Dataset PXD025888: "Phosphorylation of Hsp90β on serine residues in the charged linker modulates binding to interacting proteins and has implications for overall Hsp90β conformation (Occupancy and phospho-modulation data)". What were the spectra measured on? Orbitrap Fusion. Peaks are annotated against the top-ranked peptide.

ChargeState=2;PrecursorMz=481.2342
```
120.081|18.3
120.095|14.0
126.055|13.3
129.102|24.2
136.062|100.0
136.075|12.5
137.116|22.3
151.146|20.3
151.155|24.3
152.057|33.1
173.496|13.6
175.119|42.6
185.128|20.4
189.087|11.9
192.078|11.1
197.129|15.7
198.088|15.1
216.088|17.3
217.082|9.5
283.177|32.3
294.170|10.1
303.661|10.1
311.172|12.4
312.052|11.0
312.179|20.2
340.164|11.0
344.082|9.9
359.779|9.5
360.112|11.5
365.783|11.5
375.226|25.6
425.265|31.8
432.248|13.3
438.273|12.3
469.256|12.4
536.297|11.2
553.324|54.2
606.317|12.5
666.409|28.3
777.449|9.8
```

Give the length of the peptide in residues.
7 residues long.

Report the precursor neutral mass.
960.454 Da, calculated as (m/z − 1.00728) × 2.

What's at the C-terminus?
Arginine (R)

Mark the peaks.
175.12 y1 | 198.09 b2-H3PO4 | 294.17 y2-H2O | 311.17 b3-H3PO4 | 312.18 y2 | 375.23 y6-H3PO4 2+ | 425.27 y3 | 432.25 precursor-H3PO4 2+ | 536.30 y4-NH3 | 553.32 y4 | 666.41 y5

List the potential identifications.
NT[Phospho]LQLHR, 99%

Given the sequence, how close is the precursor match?
The theoretical m/z is 481.2344, which gives an error of -0.4 ppm.

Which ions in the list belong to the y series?
y1, y2, y3, y4 and y5.

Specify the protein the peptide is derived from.
Large ribosomal subunit protein eL15 (RPL15, P61313), residues 196 to 202.

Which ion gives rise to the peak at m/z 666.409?
m/z 666.409, ion y5, the last 5 residues (LQLHR), charge 1+.